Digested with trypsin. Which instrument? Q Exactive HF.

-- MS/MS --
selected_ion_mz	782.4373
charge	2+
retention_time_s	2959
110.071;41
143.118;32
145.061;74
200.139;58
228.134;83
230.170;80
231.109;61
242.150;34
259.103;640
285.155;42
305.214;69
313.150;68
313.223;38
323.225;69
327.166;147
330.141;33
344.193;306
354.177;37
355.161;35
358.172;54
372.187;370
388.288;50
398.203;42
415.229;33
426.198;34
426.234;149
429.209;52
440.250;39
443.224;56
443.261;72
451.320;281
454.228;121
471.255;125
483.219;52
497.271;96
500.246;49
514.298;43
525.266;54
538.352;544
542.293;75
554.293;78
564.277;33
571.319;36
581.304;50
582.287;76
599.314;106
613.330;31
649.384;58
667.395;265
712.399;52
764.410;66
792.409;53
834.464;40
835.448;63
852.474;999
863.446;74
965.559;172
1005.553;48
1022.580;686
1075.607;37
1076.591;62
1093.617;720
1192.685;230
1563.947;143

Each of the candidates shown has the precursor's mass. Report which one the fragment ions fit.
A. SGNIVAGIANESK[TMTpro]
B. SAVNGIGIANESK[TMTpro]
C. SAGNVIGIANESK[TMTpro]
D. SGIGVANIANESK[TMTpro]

A = SGNIVAGIANESK[TMTpro].

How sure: 0.99
Labelled peaks: 145.061 = b2+, 200.139 = int. NI-CO, 228.134 = int. NI, 231.109 = a3+, 242.150 = int. AGI, 259.103 = b3+, 285.155 = int. GNI, 305.214 = cleaved tag, 344.193 = a4+, 354.177 = b4-H2O+, 355.161 = b4-NH3+, 372.187 = b4+, 443.261 = a5+, 451.320 = y1+, 454.228 = b5-NH3+, 471.255 = b5+, 514.298 = a6+, 525.266 = b6-NH3+, 538.352 = y2+, 542.293 = b6+, 571.319 = a7+, 581.304 = b7-H2O+, 582.287 = b7-NH3+, 599.314 = b7+, 649.384 = y3-H2O+, 667.395 = y3+, 712.399 = b8+, 764.410 = y4-NH3+, 834.464 = y5-H2O+, 835.448 = y5-NH3+, 852.474 = y5+, 965.559 = y6+, 1005.553 = y7-NH3+, 1022.580 = y7+, 1075.607 = y8-H2O+, 1076.591 = y8-NH3+, 1093.617 = y8+, 1192.685 = y9+